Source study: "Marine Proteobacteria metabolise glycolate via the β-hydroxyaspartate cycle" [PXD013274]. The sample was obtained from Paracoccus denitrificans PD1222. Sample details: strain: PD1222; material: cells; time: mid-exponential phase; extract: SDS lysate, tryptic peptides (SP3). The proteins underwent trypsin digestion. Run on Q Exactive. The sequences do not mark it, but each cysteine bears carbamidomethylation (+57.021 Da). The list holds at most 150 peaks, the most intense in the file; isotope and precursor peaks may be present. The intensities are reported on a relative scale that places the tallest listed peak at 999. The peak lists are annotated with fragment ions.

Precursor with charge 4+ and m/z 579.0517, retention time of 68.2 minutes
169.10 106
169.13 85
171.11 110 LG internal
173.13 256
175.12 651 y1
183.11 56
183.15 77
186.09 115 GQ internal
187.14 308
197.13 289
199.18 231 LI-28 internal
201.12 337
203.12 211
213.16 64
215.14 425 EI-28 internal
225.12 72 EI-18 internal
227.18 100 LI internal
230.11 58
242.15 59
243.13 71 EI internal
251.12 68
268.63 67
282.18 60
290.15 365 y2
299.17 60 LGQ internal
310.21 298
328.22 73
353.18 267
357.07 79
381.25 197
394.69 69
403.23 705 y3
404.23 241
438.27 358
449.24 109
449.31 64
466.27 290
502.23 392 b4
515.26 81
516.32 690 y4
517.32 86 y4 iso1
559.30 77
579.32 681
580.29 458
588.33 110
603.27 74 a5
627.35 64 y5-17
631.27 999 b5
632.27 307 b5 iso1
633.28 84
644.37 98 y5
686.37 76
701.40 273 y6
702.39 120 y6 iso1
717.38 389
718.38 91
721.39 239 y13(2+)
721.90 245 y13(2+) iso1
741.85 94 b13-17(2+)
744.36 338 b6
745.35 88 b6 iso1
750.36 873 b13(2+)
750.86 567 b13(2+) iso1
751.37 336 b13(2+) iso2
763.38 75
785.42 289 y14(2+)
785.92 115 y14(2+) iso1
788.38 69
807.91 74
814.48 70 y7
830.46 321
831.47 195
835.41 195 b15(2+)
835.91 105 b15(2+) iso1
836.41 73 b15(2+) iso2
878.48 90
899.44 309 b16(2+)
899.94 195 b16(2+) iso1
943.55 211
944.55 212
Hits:
1. RTEDEIQAGREVDLGQLIDR (99%)
Elemental formula: C95H161N31O36